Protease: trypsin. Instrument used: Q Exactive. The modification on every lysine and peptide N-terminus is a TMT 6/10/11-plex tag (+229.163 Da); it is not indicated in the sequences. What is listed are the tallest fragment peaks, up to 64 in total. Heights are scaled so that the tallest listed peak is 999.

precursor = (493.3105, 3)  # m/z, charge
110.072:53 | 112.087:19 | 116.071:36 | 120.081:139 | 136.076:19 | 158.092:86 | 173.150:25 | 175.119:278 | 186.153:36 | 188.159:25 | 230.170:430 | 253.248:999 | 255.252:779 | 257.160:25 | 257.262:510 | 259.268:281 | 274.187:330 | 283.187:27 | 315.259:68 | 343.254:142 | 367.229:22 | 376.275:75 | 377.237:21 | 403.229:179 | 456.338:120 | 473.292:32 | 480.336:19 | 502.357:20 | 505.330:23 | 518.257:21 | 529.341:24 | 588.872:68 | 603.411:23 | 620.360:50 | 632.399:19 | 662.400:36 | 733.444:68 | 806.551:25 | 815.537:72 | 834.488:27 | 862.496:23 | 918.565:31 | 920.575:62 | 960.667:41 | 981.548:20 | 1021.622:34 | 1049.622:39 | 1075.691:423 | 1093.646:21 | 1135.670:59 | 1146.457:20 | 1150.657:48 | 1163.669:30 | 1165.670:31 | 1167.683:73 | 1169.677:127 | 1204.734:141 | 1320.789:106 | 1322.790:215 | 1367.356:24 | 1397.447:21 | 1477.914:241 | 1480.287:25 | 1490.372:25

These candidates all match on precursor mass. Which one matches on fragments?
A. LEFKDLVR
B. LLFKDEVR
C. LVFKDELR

Answer: B (LLFKDEVR). The matched b and y ions number 5 for A, 11 for B and 3 for C.

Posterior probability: 0.99
Fragment assignments:
* 230.170 = tag ion
* 1075.691 = b5
* 274.187 = y2
* 175.119 = y1
* 1477.914 = precursor
* 403.229 = y3
* 343.254 = b1
* 1204.734 = b6
* 120.081 = F immonium
* 456.338 = b2
* 158.092 = y1-NH3
* 315.259 = a1
* 733.444 = internal LFKD
* 1135.670 = y7
* 620.360 = internal FKD
* 960.667 = b4
* 257.160 = y2-NH3
* 529.341 = b5-H2O^2
* 603.411 = b3
* 518.257 = y4
* 112.087 = R-NH3 immonium